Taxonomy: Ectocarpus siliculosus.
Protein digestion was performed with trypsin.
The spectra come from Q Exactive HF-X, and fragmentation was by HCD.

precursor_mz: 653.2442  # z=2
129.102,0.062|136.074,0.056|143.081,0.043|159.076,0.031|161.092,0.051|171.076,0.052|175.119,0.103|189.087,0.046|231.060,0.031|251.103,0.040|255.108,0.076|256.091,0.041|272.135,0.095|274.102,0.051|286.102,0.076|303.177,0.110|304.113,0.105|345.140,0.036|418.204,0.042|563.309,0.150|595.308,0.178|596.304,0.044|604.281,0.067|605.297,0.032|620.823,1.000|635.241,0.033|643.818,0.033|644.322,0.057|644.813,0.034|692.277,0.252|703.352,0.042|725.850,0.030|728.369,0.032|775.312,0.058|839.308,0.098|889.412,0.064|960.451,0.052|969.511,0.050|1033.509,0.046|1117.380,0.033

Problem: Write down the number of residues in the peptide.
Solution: A total of 12 residues.

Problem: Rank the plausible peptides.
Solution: STDYM[Oxidation]GGC[Carbamidomethyl]N[Deamidated]GAR
Conf.: very strong, 99%
Lower-ranked matches: none

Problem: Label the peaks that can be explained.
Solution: 692.277 -> y7, 303.177 -> y3, 304.113 -> b3, 175.119 -> y1, 839.308 -> y8, 286.102 -> b3-H2O, 775.312 -> y8-CH4SO, 136.074 -> Imm-Y, 171.076 -> b2-H2O, 161.092 -> a2, 189.087 -> b2, 418.204 -> y4

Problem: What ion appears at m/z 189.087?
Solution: The signal at m/z 189.087 is annotated b2: the first 2 residues (ST), charge 1+.

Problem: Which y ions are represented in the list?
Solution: y1, y3, y4, y7 and y8.